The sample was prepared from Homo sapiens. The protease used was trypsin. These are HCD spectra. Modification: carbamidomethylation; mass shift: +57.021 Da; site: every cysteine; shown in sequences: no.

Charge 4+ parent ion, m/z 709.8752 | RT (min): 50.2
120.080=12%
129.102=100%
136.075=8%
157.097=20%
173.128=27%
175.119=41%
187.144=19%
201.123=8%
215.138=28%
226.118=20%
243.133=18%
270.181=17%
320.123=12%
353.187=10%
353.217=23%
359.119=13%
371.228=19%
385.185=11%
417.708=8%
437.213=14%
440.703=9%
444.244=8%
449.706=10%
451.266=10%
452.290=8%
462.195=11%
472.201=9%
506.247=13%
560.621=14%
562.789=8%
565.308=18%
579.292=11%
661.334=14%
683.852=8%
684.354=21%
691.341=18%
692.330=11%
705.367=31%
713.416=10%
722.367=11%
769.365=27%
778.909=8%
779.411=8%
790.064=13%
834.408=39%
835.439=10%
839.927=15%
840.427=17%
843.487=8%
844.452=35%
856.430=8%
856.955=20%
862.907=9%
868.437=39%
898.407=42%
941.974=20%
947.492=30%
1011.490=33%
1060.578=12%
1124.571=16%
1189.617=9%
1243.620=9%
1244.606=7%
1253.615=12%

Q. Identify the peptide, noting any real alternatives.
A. GVITVKDGKTLNDELEIIEGM(+15.99)KFDR
Posterior probability: 99%
Lower-ranked matches: none

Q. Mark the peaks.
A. a2 = 129.10, y7 = 898.41, y1 = 175.12, y7-CH4SO = 834.41, y8 = 1011.49, prec-H2O++++ = 705.37, y8-CH4SO = 947.49, internal-IT = 215.14, y6 = 769.37, internal-TV-CO = 173.13, b4-H2O = 353.22, b16++ = 856.96, b2 = 157.10, b4 = 371.23, internal-IT-CO = 187.14, internal-EL = 243.13, y4 = 565.31, b3 = 270.18, y9 = 1124.57, y3 = 437.21, internal-NDE = 359.12, y8++ = 506.25, imm. F = 120.08, y10 = 1253.62, y9-CH4SO = 1060.58, y6++ = 385.19, y7++ = 449.71, y6-CH4SO++ = 353.19, b7 = 713.42, y10-CH4SO = 1189.62, y7-H2O++ = 440.70, internal-LNDE = 472.20, y14++ = 862.91, b5-H2O = 452.29, internal-TV = 201.12, internal-TVKD = 444.24, y22+++ = 856.43, y11++ = 683.85, y9++ = 562.79, y7-CH4SO++ = 417.71

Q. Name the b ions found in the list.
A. b2, b3, b4, b7 and b16.